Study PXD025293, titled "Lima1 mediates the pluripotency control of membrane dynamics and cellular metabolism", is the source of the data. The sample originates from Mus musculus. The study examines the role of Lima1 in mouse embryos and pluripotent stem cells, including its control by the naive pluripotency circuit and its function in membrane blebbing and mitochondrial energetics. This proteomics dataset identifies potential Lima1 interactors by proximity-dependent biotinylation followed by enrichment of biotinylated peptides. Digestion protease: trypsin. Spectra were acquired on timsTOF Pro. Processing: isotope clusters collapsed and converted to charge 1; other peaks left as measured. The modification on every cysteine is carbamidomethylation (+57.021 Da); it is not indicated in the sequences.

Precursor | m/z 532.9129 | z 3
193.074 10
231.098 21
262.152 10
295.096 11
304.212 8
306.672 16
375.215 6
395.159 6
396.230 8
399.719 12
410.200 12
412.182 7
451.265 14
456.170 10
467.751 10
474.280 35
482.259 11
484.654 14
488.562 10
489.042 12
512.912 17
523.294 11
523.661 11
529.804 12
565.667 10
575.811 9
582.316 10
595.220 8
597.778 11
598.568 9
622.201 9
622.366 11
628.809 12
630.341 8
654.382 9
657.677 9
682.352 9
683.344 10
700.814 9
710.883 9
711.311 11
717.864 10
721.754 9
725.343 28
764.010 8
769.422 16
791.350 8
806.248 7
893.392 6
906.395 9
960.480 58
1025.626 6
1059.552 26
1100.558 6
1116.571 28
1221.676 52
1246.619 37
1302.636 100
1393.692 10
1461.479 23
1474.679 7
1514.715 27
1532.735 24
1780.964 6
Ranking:
* RAFVHWYVGEGM(+15.99)E (99%)
Modified residues: oxidation on M12
Elemental formula: C73H101N19O20S
Theoretical neutral mass: 1595.7191 Da
Precursor mass error: -1.4 ppm
Explained intensity: 32%
Termini: one end was not made by the enzyme
Residues whose order the peaks leave open: R1-F3, H5-Y7, E10-G11
Fragment matches:
| m/z | ion |
|---|---|
| 295.096 | y2 |
| 375.215 | b3 |
| 474.280 | b4 |
| 960.480 | b7 |
| 1059.552 | b8 |
| 1116.571 | b9 |
| 1302.636 | b11 |
| 725.343 | b12++ |
| 231.098 | y2-CH4SO |